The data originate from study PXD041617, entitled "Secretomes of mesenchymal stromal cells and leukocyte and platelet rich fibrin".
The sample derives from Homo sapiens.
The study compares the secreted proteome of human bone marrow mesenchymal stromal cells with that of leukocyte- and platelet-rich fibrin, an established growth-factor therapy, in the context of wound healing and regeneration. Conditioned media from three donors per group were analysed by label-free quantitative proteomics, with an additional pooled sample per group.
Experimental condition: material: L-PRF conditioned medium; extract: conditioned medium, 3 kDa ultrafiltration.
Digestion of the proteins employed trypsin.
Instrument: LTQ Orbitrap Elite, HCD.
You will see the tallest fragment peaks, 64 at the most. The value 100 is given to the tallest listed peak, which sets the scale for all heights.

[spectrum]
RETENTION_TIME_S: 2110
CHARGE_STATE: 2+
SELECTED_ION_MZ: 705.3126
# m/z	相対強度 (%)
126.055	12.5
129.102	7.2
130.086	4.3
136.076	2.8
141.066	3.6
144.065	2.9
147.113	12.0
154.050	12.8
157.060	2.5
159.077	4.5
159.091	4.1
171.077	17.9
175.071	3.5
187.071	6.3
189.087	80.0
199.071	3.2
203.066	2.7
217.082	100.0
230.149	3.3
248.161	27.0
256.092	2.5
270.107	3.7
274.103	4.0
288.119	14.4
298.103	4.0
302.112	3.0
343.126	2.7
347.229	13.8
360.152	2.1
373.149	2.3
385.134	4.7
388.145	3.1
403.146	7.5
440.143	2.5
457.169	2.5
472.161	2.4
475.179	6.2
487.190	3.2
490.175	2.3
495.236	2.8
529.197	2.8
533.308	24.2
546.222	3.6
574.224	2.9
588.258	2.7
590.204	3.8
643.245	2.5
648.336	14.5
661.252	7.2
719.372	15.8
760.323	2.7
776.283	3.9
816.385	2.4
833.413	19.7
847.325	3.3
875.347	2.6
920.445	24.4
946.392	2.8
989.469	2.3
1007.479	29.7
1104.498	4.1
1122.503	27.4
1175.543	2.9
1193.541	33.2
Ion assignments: [(147.113, "y1"), (248.161, "y2"), (347.229, "y3"), (533.308, "y4"), (648.336, "y5"), (719.372, "y6"), (833.413, "y7"), (920.445, "y8"), (1007.479, "y9"), (1122.503, "y10"), (1193.541, "y11"), (217.082, "b2"), (288.119, "b3"), (403.146, "b4"), (490.175, "b5"), (129.102, "y1-H2O"), (130.086, "y1-NH3"), (230.149, "y2-H2O"), (816.385, "y7-NH3"), (989.469, "y9-H2O"), (495.236, "y9-H2O(2+)"), (1104.498, "y10-H2O"), (199.071, "b2-H2O"), (270.107, "b3-H2O"), (385.134, "b4-H2O"), (189.087, "a2"), (157.060, "int SS-H2O"), (159.077, "int AD-CO"), (175.071, "int SS"), (187.071, "int AD"), (203.066, "int DS"), (256.092, "int ADS-H2O"), (274.103, "int ADS"), (302.112, "int DW"), (360.152, "int SSNA"), (373.149, "int ADW"), (388.145, "int SNAD"), (487.190, "int NADW"), (159.091, "immonium W")]
Possible peptides:
1. SEADSSNADWVTK (0.99)
PTMs: none; Error: -0.0 ppm; Matched intensity: 82%; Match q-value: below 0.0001; Protein match: Complement factor B (CFB, P00751); Protein positions: 325-337; Species: Homo sapiens; Order not fixed by the main ion series: S1-E2